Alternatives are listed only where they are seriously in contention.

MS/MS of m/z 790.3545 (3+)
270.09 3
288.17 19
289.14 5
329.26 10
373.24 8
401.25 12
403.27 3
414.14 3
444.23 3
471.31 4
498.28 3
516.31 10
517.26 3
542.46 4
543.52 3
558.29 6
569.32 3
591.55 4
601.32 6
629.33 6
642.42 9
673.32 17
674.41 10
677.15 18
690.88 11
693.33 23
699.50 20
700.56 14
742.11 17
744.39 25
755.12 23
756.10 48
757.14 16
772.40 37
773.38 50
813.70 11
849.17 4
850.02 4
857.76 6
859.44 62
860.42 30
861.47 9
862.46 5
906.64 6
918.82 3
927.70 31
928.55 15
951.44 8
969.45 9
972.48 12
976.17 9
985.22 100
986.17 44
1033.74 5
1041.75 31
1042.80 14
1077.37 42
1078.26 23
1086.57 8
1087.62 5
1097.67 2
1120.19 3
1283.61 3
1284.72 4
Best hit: SEAIDGN[Ammonia-loss]GEIKGENIDADNDGPR (70%)
Observed mass: 2368.042 Da
Explained peaks: y19^2+ = 985.22, y8 = 859.44, b15^2+ = 756.10, y21^2+ = 1077.37, y20^2+ = 1041.75, y18^2+ = 927.70, y8 isotope = 860.42, y7 = 744.39, b14^2+ = 699.50, b3 = 288.17, y6 = 673.32, y9 = 972.48, b4 = 401.25, b16^2+ = 813.70, y3 = 329.26, b5 = 516.31, b13^2+ = 642.42, b10 = 969.45, y19-H2O^2+ = 976.17, b10-H2O = 951.44, y10 = 1086.57, b18^2+ = 906.64, y5 = 558.29, y10 isotope = 1087.62, b17^2+ = 849.17, b13 = 1283.61, y4 = 444.23, b5 isotope = 517.26, b3-H2O = 270.09, b5-H2O = 498.28, b11 = 1097.67

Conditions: Sampled organism(s): Saccharomyces cerevisiae. The study asks whether the histone H3K4 methyltransferase complex SET1C/COMPASS interacts with and methylates the SWI/SNF remodeler subunit Snf2 in vivo. GFP-tagged Snf2 was affinity-purified with GFP nanobodies from wild-type and set1 deletion yeast strains (three biological replicates each, plus untagged controls), and co-purifying proteins and modifications were identified by LC-MS/MS. Experimental condition: material: Snf2-GFP affinity purification; extract: GFP nanobody pull-down, in-gel trypsin digest. The protein sample was treated with trypsin for digestion. For these measurements the instrument was Orbitrap Fusion. Expect fragment mass errors of up to 0.5 m/z.